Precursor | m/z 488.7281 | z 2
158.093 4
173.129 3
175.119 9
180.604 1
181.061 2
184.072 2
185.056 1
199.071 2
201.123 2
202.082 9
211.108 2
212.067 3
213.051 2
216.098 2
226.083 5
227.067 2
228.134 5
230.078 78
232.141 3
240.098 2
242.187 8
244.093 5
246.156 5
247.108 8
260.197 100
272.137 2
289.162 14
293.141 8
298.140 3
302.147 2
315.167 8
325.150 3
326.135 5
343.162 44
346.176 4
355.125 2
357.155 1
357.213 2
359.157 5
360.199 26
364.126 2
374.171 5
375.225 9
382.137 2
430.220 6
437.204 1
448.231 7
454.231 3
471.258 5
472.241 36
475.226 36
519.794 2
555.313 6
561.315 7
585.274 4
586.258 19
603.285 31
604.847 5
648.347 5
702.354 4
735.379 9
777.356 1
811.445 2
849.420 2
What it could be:
#1 (-17.03)-QYVQDAGGR - very high
Modified residues: cyclisation to pyroglutamate on the N-terminus | Molecular formula: C41H61N13O15 | Calculated mass: 975.4410 Da | Error: +0.7 ppm | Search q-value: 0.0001 | Protein's organism: Chlamydomonas reinhardtii | Observed mass: 975.442 Da | Order not fixed by the main ion series: Q1-Y2
Fragment matches: y1-NH3 at 158.093; y1 at 175.119; y4++ at 180.604; y2 at 232.141; internal DAG at 244.093; a2 at 247.108; y3-NH3 at 272.137; y3 at 289.162; y6-H2O++ at 293.141; y6++ at 302.147; internal VQD at 343.162; a3 at 346.176; y4 at 360.199; b3 at 374.171; y5 at 475.226; y6-H2O at 585.274; y6-NH3 at 586.258; y6 at 603.285; y7 at 702.354

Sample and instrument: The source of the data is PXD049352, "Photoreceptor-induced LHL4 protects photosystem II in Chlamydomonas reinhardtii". Sampled organism(s): Chlamydomonas reinhardtii. The protease used was trypsin. The peptides were measured on Orbitrap Exploris 480.